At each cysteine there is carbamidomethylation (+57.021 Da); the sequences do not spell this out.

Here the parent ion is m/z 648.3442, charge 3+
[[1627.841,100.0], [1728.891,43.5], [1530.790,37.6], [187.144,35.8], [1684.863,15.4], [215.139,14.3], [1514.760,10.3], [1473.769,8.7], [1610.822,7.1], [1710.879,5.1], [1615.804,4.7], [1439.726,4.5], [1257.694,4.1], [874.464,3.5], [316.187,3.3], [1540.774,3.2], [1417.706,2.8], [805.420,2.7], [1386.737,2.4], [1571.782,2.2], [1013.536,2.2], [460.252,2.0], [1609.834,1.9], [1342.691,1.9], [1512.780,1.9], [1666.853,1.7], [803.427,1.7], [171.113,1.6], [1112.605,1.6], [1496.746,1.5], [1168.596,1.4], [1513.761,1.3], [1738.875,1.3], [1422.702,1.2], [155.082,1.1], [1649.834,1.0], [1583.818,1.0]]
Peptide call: TITPGSEQVRATIERDGL
Estimated confidence: very high
Bond coverage: 9 of 17
Stretches of unproven order: T1-I2, Q8-R10, T12-E14, R15-L18
Identified fragments:
  155.082 int PG
  171.113 y2-H2O
  187.144 a2
  215.139 b2
  316.187 b3
  460.252 y4
  803.427 y7
  805.420 y15-H2O++
  874.464 y8
  1013.536 y9-NH3
  1112.605 y10-NH3
  1257.694 y11
  1386.737 y12
  1473.769 y13
  1512.780 y14-H2O
  1513.761 y14-NH3
  1530.790 y14
  1609.834 y15-H2O
  1610.822 y15-NH3
  1627.841 y15
  1710.879 y16-H2O
  1728.891 y16

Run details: The sample analysed here came from Caenorhabditis elegans. Sample conditions: strain: syp-4::ha(ie29); gfp::cosa-1(meIs8); genotype: HA-tagged SYP-4, GFP-tagged COSA-1; material: meiotic nuclei from germline; time: young adult (48 hours after L1); medium: peptone-enriched nematode growth medium with E. coli OP50; treatment: bait: anti-HA antibody (SYP-4::HA); extract: anti-HA immunoprecipitation, in-gel digestion. Proteolytic enzyme: chymotrypsin.